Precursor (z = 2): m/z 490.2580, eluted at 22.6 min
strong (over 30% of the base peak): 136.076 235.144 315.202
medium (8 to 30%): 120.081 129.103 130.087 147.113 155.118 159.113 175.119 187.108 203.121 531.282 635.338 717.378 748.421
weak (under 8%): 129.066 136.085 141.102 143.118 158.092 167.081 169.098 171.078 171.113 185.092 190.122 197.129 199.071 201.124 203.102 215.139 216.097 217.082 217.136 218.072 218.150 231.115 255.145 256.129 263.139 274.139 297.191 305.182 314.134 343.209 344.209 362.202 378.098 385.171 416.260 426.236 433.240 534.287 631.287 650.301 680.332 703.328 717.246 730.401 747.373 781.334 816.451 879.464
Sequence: YVSVSEPAK (confidence 99%)
Modifications: none | Calculated mass: 978.5022 Da | Cleavages seen: 6 of 8 | Taxon: Mus musculus | Observed mass: 978.501 Da
Marked peaks:
129.103 y1-H2O
130.087 y1-NH3
136.076 immonium Y
141.102 int. PA-CO
147.113 y1
159.113 int. VS-CO
169.098 int. PA
187.108 int. VS
199.071 int. SE-H2O
201.124 y2-NH3
217.082 int. SE
218.150 y2
235.144 a2
256.129 int. SVS-H2O
263.139 b2
274.139 int. SVS
297.191 y3-H2O
314.134 int. SEP
315.202 y3
385.171 int. SEPA
426.236 y4-H2O
531.282 y5
717.378 y7
816.451 y8

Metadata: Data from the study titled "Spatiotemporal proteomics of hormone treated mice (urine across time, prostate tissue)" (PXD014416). Origin (species): Mus musculus. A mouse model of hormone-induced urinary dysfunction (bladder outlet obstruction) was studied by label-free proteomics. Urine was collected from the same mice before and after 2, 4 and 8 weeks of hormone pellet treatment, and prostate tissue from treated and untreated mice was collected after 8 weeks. Experimental condition: material: prostate; treatment: untreated; time: 8 weeks. Peptides were produced with trypsin as the protease. The spectra come from Q Exactive, and fragmentation was by HCD.